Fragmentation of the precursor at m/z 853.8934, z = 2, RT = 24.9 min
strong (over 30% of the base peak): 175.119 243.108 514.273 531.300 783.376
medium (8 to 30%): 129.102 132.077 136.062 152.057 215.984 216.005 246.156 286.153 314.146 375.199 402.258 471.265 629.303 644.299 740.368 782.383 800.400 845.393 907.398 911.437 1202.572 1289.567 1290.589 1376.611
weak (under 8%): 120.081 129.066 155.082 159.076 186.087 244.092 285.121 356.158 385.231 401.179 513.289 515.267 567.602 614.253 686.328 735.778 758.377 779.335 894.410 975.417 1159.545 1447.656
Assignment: GGQASSGSFQPGDERAR
Confidence: 99%
PTMs: none | Molecular formula: C68H107N25O27 | Theoretical neutral mass: 1705.7768 Da | Error: -2.7 ppm | Share of listed intensity explained: 71% | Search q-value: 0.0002 | Precursor neutral mass: 1705.772 Da
Ion assignments:
* 120.081 = F immonium
* 155.082 = internal PG
* 159.076 = internal AS
* 175.119 = y1
* 186.087 = internal GQ
* 243.108 = b3
* 246.156 = y2
* 286.153 = a4
* 314.146 = b4
* 385.231 = y3-NH3
* 401.179 = b5
* 402.258 = y3
* 513.289 = y4-H2O
* 514.273 = y4-NH3
* 531.300 = y4
* 614.253 = b8-H2O
* 629.303 = y5-NH3
* 686.328 = y6-NH3
* 779.335 = b9
* 782.383 = y7-H2O
* 783.376 = y7-NH3
* 800.400 = y7
* 845.393 = p-NH3^2+
* 907.398 = b10
* 911.437 = y8-NH3
* 1376.611 = y13-NH3
* 1447.656 = y14-NH3

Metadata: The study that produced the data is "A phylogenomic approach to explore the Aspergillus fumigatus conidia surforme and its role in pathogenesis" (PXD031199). Recorded for this sample: material: conidial surface peptides (trypsin shaving); medium: potato dextrose agar. Protease used: trypsin. The peptides were measured on Q Exactive HF.